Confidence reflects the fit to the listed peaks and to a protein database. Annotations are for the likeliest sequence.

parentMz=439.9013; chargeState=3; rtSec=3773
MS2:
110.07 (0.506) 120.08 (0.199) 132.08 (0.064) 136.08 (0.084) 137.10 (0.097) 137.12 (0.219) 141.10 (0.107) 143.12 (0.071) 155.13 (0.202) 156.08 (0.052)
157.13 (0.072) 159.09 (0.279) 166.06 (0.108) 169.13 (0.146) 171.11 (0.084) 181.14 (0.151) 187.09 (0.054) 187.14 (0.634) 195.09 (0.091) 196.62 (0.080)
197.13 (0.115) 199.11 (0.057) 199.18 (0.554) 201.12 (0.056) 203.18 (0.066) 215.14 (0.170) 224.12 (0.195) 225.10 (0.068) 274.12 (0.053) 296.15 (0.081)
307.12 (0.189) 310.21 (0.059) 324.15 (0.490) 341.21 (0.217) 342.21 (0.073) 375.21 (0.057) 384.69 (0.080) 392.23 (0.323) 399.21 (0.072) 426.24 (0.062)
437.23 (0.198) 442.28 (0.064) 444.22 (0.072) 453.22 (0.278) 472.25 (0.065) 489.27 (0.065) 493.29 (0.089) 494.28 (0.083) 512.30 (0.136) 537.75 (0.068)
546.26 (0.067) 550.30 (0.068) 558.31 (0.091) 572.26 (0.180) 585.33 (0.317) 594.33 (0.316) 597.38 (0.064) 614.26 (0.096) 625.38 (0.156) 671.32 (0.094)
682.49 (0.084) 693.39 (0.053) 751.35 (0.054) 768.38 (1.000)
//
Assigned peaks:
155.13	y1 +K(+8.01)
572.26	y5
671.32	y6 +V
768.38	y7 +P
384.69	y7(2+)
453.22	y8(2+) +H
546.26	y9(2+) +W
550.30	b4
137.12	y1-18
751.35	y7-17
444.22	y8-18(2+)
537.75	y9-17(2+)
199.18	a2
437.23	LWH internal
614.26	PVMNGD internal
110.07	imm. H
159.09	imm. W
Peptide call: LLWHPVMNGDK(+8.01)
P(correct): 0.99
Runners-up: none found
Theoretical neutral mass: 1316.6791 Da; Bonds covered: 6 of 10; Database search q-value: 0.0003; From protein: Myoferlin (MYOF, Q9NZM1); Protein's organism: Homo sapiens; Measured neutral mass: 1316.682 Da; Order not shown by the fragments: M7-D10

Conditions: The material is from Homo sapiens. Sample conditions: strain: SNU-1; material: cells; health: stomach cancer; fraction: fraction 7. Peptides were generated by digestion with trypsin. Fragment spectra were generated by HCD and measured on Q Exactive.